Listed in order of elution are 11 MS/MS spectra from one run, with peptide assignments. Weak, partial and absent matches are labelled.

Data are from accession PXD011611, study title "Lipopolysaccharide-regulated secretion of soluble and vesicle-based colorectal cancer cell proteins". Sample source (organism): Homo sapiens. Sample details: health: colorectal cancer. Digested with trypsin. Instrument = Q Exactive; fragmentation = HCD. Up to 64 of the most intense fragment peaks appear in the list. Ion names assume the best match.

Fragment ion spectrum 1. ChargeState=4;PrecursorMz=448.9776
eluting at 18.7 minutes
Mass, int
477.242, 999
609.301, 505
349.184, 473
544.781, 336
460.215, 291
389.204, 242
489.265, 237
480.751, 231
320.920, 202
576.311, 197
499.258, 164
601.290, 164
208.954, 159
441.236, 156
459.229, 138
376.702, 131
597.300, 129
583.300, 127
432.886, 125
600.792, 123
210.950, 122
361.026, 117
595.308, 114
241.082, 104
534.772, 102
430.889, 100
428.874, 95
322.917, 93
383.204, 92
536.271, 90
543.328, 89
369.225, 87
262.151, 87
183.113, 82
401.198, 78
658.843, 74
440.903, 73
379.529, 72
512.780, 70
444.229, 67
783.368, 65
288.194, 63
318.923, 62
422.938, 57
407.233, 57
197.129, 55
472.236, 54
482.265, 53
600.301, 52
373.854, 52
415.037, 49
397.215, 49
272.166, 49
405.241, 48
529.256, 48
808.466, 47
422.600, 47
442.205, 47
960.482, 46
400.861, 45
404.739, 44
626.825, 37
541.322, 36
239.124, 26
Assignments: 262.151 [y2 +SR], 349.184 [y3 +S], 477.242 [y4 +Q], 239.124 [y4 2+], 576.311 [y5 +V], 407.233 [b7 2+], 480.751 [b8 2+ +M[+15.9949]], 544.781 [b9 2+ +Q], 609.301 [b10 2+ +E], 459.229 [y4-H2O], 460.215 [y4-NH3], 183.113 [b2-NH3], 472.236 [b8-NH3 2+], 536.271 [b9-NH3 2+], 600.301 [b10-H2O 2+], 600.792 [b10-NH3 2+], 601.290 [b10-NH3 2+ isotope]
Call: KALSRQEM[+15.9949]QEVQSSR
Probability correct: 0.90
Modified residues: oxidation on M8
Calculated mass: 1791.8897 Da
Mass error: -4.7 ppm
Explained intensity: 48%
Cleavages seen: 7 of 14
Protein match: Heterogeneous nuclear ribonucleoproteins A2/B1 (HNRNPA2B1, P22626)
Residues: 186-200
Observed mass: 1791.881 Da
Residues the ladder does not order: K1-E7, S14-R15

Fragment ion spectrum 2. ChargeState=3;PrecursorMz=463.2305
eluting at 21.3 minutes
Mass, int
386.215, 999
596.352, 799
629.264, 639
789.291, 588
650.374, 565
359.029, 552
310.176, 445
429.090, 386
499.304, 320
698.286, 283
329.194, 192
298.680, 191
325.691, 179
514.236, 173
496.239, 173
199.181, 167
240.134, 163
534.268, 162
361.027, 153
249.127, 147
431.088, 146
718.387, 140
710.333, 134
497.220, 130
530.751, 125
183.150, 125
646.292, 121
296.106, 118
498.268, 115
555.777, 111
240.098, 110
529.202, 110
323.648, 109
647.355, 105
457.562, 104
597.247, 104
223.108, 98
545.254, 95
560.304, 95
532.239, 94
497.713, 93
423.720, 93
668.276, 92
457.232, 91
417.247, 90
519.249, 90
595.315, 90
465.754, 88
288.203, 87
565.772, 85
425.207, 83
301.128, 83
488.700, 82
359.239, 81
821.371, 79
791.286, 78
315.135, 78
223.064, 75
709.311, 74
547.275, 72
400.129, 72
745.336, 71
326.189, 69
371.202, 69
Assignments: 310.176 [y2 +YK], 425.207 [y3 +D], 496.239 [y4 +A], 595.315 [y5 +V], 710.333 [y6 +D], 565.772 [y9 2+ +YEK], 240.134 [b2-H2O], 532.239 [b4-H2O], 530.751 [b9-H2O 2+], 457.232 [p-H2O 3+], 457.562 [p-NH3 3+]
Call: EKYEKDVADYK
Probability correct: 0.90
Modified residues: none
Calculated mass: 1386.6667 Da
Mass error: +2.1 ppm
Explained intensity: 14%
Cleavages seen: 6 of 10
Protein match: High mobility group protein B3 (HMGB3, O15347)
Residues: 151-161
Observed mass: 1386.670 Da
Residues the ladder does not order: E1-K2, Y3-K5, Y10-K11

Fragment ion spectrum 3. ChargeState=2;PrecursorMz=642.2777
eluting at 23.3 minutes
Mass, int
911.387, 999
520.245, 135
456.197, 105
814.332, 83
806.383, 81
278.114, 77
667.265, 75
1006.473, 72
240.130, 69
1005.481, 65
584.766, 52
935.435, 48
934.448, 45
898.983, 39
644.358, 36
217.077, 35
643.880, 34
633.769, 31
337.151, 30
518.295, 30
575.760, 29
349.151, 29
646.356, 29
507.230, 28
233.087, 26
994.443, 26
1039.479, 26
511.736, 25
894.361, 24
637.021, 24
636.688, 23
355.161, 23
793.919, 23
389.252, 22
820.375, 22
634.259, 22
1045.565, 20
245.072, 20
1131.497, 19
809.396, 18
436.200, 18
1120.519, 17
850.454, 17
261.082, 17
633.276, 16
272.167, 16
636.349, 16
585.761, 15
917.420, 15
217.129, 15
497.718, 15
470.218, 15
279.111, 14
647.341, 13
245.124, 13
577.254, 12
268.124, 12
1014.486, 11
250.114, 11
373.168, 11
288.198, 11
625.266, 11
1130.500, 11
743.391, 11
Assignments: 436.200 [y3 +TC[+57.0215]R], 507.230 [y4 +A], 667.265 [y5 +C[+57.0215]], 814.332 [y6 +F], 911.387 [y7 +P], 456.197 [y7 2+], 1039.479 [y8 +K], 520.245 [y8 2+], 584.766 [y9 2+ +E], 245.072 [b2 +DE], 373.168 [b3 +K], 470.218 [b4 +P], 894.361 [y7-NH3], 511.736 [y8-NH3 2+], 575.760 [y9-H2O 2+], 355.161 [b3-H2O], 633.276 [p-H2O 2+], 633.769 [p-NH3 2+]
Call: DEKPFC[+57.0215]ATC[+57.0215]R
Probability correct: 0.99
Modified residues: carbamidomethylation on C6 and carbamidomethylation on C9
Calculated mass: 1282.5434 Da
Mass error: -2.0 ppm
Explained intensity: 58%
Cleavages seen: 7 of 9
Protein match: Dickkopf-related protein 4 (DKK4, Q9UBT3)
Residues: 58-67
Observed mass: 1282.541 Da
Residues the ladder does not order: T8-R10
Another precursor seems to contribute: YNAQC[+57.0215]QETIR, charge 2, m/z 641.80; its peaks: 278.114 [b2], 349.151 [b3], 389.252 [y3], 518.295 [y4], 646.356 [y5], 806.383 [y6], 1005.481 [y8]

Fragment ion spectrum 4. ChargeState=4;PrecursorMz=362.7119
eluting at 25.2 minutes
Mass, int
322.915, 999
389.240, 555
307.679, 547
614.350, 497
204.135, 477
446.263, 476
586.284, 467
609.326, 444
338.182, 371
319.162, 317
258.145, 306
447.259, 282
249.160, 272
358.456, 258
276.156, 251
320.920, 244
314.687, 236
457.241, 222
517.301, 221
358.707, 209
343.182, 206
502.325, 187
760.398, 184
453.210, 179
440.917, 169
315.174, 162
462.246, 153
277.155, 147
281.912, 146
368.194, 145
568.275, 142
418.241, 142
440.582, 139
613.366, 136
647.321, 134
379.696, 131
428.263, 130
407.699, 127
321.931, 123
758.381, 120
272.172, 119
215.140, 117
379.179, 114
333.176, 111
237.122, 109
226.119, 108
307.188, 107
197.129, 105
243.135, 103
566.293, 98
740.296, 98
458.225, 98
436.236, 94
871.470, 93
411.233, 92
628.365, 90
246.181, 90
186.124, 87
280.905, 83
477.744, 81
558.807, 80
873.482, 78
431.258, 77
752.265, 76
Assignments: 204.135 [y2 +GK], 319.162 [y3 +D], 447.259 [y4 +K], 440.582 [y11 3+], 186.124 [y2-H2O], 628.365 [b5-H2O], 314.687 [b5-H2O 2+], 315.174 [b5-NH3 2+], 758.381 [b6-NH3], 379.696 [b6-NH3 2+], 871.470 [b7-NH3], 436.236 [b7-NH3 2+], 614.350 [b10-NH3 2+], 358.456 [p-NH3 4+], 358.707 [p-NH3 4+ isotope], 440.917 [y11 3+ isotope]
Call: KTYRPELIKDGK
Probability correct: 0.90
Modified residues: none
Calculated mass: 1446.8195 Da
Mass error: -0.7 ppm
Explained intensity: 26%
Cleavages seen: 4 of 11
Protein match: D-aminoacyl-tRNA deacylase 1 (DTD1, Q8TEA8)
Residues: 115-126
Observed mass: 1446.818 Da
Residues the ladder does not order: T2-I8, G11-K12

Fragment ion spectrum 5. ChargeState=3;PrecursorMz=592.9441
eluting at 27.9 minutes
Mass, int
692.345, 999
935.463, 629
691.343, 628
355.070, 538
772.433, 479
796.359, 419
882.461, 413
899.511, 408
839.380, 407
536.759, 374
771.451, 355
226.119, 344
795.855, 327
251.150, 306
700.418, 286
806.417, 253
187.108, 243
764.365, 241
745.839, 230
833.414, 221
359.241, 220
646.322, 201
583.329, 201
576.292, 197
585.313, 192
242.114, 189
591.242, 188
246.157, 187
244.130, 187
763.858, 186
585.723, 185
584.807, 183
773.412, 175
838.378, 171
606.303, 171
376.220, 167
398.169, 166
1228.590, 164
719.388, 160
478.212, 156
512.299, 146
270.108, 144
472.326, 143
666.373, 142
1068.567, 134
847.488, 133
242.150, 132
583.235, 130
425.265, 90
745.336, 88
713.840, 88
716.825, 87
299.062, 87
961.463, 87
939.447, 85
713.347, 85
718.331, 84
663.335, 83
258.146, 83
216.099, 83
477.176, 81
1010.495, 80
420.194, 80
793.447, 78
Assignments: 478.212 [y4], 606.303 [y5 +K], 719.388 [y6 +L], 882.461 [y7 +Y], 1068.567 [y9 +SV], 1228.590 [y10 +C[+57.0215]], 716.825 [y12 2+ +GM[+15.9949]], 745.336 [y13 2+ +G], 795.855 [y14 2+ +T], 187.108 [b2 +SV], 258.146 [y2-H2O], 763.858 [y14-CH4SO 2+], 764.365 [y14-CH4SO 2+ isotope], 796.359 [y14 2+ isotope]
Call: SVTGGM[+15.9949]C[+57.0215]SVYLKDSEK
Probability correct: 0.90
Modified residues: oxidation on M6 and carbamidomethylation on C7
Calculated mass: 1775.8070 Da
Mass error: +2.0 ppm
Explained intensity: 20%
Cleavages seen: 9 of 15
Protein match: Transcription elongation factor SPT5 (SUPT5H, O00267)
Residues: 1006-1021
Observed mass: 1775.810 Da
Residues the ladder does not order: S1-V2, G5-M6, S8-V9, D13-K16

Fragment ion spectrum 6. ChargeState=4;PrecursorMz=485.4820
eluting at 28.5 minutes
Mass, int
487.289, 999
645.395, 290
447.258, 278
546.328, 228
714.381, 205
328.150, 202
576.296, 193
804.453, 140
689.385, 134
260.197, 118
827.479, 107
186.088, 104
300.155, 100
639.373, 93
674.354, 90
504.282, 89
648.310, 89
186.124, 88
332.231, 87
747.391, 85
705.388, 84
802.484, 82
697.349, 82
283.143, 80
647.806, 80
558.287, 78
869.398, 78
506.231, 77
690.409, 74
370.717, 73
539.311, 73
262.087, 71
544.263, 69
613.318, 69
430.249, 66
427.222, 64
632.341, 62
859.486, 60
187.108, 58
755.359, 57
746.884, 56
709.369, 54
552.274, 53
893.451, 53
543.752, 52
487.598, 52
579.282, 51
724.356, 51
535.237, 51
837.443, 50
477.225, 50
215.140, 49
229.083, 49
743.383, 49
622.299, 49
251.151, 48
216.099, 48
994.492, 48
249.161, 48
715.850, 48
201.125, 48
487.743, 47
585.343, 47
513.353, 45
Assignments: 332.231 [y3 +GKK], 447.258 [y4 +D], 576.296 [y5 +E], 689.385 [y6 +L], 893.451 [y8 +GM[+15.9949]], 994.492 [y9 +T], 579.282 [y10 2+ +Y], 647.806 [y11 2+ +H], 697.349 [y12 2+ +V], 746.884 [y13 2+ +V], 186.088 [b2 +GQ], 558.287 [y5-H2O], 648.310 [y11 2+ isotope], 747.391 [y13 2+ isotope]
Call: GQTC[+57.0215]VVHYTGM[+15.9949]LEDGKK
Probability correct: 0.99
Modified residues: carbamidomethylation on C4 and oxidation on M11
Calculated mass: 1937.8975 Da
Mass error: +0.7 ppm
Explained intensity: 22%
Cleavages seen: 11 of 16
Protein match: Peptidyl-prolyl cis-trans isomerase FKBP1A (FKBP1A, P62942)
Residues: 20-36
Observed mass: 1937.899 Da
Residues the ladder does not order: G1-Q2, T3-C4, G10-M11, G15-K17

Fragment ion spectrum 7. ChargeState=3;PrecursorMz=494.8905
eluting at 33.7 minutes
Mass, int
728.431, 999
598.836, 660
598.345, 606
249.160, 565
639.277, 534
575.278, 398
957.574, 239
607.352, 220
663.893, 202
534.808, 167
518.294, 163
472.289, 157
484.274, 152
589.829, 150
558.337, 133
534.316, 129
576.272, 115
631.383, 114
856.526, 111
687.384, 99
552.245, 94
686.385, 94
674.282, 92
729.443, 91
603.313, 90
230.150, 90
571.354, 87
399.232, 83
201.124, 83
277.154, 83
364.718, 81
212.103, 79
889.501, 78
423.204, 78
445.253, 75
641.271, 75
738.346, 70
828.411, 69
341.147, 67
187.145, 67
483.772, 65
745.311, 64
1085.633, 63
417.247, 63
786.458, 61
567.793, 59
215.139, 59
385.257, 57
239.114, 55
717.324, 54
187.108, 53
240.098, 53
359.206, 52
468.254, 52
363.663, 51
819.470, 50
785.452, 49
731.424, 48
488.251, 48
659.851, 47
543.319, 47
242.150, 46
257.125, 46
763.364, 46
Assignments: 423.204 [y3 +M[+15.9949]TR], 212.103 [y3 2+], 552.245 [y4 +E], 639.277 [y5 +S], 738.346 [y6 +V], 674.282 [b6], 359.206 [y3-CH4SO], 575.278 [y5-CH4SO]
Call: IC[+57.0215]GVEDAVSEM[+15.9949]TR
Probability correct: 0.90
Modified residues: carbamidomethylation on C2 and oxidation on M11
Calculated mass: 1481.6490 Da
Mass error: +0.4 ppm
Explained intensity: 16%
Cleavages seen: 5 of 12
Protein match: Phosphoserine phosphatase (PSPH, P78330)
Residues: 37-49
Observed mass: 1481.650 Da
Residues the ladder does not order: I1-D6, M11-R13

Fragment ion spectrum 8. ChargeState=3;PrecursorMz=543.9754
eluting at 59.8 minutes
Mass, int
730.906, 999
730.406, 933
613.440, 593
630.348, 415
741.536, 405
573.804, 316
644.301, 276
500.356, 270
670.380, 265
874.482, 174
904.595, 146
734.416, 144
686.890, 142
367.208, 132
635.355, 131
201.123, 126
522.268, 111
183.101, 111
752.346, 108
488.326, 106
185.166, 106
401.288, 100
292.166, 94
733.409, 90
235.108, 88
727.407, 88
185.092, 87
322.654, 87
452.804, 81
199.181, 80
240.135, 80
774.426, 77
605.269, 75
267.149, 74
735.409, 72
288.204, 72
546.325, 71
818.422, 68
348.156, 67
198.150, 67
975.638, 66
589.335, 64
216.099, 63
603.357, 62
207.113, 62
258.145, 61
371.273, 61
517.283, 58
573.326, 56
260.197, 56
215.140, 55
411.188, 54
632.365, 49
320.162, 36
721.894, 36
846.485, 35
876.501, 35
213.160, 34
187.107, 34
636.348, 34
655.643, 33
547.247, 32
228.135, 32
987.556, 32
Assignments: 632.365 [y5], 733.409 [y6 +T], 367.208 [y6 2+], 573.804 [y10 2+], 630.348 [y11 2+ +I], 686.890 [y12 2+ +L], 730.406 [y13 2+ +S], 258.145 [b3 +AVS], 721.894 [y13-NH3 2+], 240.135 [b3-H2O], 730.906 [y13 2+ isotope]
Call: AVSLINAIDTGRFPR
Probability correct: 0.90
Modified residues: none
Calculated mass: 1628.8998 Da
Mass error: +2.8 ppm
Explained intensity: 38%
Cleavages seen: 6 of 14
Protein match: COMM domain-containing protein 10 (COMMD10, Q9Y6G5)
Residues: 18-32
Observed mass: 1628.904 Da
Residues the ladder does not order: A1-V2, N6-D9, G11-R15

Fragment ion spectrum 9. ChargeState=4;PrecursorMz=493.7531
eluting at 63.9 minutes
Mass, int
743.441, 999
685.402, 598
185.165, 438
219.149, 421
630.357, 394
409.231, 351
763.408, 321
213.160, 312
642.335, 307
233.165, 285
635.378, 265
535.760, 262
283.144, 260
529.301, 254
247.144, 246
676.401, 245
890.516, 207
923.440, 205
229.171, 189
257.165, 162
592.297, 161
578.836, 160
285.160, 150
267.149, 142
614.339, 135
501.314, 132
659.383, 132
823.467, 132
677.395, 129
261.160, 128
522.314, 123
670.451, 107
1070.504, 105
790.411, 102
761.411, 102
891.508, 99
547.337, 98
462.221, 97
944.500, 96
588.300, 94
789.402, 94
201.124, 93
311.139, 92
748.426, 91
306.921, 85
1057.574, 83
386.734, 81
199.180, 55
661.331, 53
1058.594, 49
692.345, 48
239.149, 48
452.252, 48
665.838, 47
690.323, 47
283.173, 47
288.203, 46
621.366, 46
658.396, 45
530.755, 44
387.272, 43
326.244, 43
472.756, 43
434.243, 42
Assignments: 547.337 [y4], 763.408 [y6 +SE], 923.440 [y7 +C[+57.0215]], 462.221 [y7 2+], 1070.504 [y8 +F], 535.760 [y8 2+], 592.297 [y9 2+ +L], 665.838 [y10 2+ +F], 642.335 [b6], 789.402 [b7 +F], 614.339 [a6], 761.411 [a7]
Call: RPPSGFFLFC[+57.0215]SEFRPK
Probability correct: 0.90
Modified residues: carbamidomethylation on C10
Calculated mass: 1970.9825 Da
Mass error: +0.4 ppm
Explained intensity: 18%
Cleavages seen: 6 of 15
Protein match: High mobility group protein B3 (HMGB3, O15347)
Residues: 95-110
Observed mass: 1970.983 Da
Residues the ladder does not order: R1-F6, S11-E12, F13-K16

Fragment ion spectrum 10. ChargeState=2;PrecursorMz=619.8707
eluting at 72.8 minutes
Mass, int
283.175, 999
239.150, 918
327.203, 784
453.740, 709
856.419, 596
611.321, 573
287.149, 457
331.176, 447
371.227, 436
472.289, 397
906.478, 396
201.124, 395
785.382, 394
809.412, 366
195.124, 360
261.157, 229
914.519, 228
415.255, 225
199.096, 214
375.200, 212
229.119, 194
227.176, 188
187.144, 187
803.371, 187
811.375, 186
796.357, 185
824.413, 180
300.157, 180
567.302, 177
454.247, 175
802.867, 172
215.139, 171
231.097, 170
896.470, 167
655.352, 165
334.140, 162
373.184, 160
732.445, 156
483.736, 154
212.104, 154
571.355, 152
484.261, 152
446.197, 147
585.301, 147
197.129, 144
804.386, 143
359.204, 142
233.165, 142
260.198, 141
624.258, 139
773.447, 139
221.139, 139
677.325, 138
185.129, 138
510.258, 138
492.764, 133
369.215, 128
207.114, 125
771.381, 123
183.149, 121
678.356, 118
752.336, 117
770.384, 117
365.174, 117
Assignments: no assignments
Call: unknown
Observed mass: 1237.727 Da

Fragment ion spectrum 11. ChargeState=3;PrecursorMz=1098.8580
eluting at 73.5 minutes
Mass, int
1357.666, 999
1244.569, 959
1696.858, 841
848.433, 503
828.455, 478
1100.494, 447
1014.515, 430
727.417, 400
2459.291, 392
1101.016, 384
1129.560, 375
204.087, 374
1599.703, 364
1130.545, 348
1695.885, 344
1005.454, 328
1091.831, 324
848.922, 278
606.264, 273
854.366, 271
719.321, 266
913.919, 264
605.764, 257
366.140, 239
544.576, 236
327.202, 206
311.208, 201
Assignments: 727.417 [y7], 828.455 [y8 +T], 1014.515 [y10 +GE], 1129.560 [y11 +D], 1244.569 [y12 +D], 1357.666 [y13 +I], 1695.885 [y17], 848.433 [y17 2+], 605.764 [b10 2+], 1599.703 [b13 +IEF], 327.202 [internal-AAAL], 606.264 [b10 2+ isotope]
Call: QFRPPM[+15.9949]GGYC[+57.0215]IEFPAGLIDDGETPEAAALR
Probability correct: 0.90
Modified residues: oxidation on M6 and carbamidomethylation on C10
Calculated mass: 3293.5485 Da
Mass error: +1.1 ppm
Explained intensity: 52%
Cleavages seen: 8 of 29
Protein match: ADP-sugar pyrophosphatase (NUDT5, Q9UKK9)
Residues: 82-111
Observed mass: 3293.552 Da
Residues the ladder does not order: Q1-C10, I11-F13, P14-L17, G21-E22, P24-R30